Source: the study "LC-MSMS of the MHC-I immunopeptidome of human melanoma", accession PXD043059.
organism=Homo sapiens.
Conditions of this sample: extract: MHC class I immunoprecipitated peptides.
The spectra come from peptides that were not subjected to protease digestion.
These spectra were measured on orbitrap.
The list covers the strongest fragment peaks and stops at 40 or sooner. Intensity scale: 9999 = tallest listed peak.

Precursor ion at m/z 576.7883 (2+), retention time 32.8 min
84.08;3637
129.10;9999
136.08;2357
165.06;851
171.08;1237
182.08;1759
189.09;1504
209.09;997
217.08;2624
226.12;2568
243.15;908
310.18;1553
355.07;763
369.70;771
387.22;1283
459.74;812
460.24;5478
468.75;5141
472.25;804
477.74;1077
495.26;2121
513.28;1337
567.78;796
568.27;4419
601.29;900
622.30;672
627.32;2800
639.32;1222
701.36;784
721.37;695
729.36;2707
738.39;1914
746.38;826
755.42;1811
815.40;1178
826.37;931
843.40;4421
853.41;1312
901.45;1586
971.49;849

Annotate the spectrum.
  182.08 y1 +Y
  310.18 y2 +K
  468.75 y7^2
  217.08 b2 +TD
  472.25 b4 +VR
  601.29 b5 +E
  729.36 b6 +Q
  843.40 b7 +N
  971.49 b8 +K
  459.74 y7-18^2
  460.24 y7-17^2
  826.37 b7-17
  477.74 b8-17^2
  189.09 a2
  701.36 a6
  815.40 a7
  567.78 precursor-18^2
  568.27 precursor-17^2
  243.15 int(NK)
  513.28 int(VREQ)
  84.08 immonium K-17
  136.08 immonium Y

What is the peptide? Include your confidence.
TDVREQNKY, very strong

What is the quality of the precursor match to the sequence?
Computed m/z 576.7858, giving +4.3 ppm error.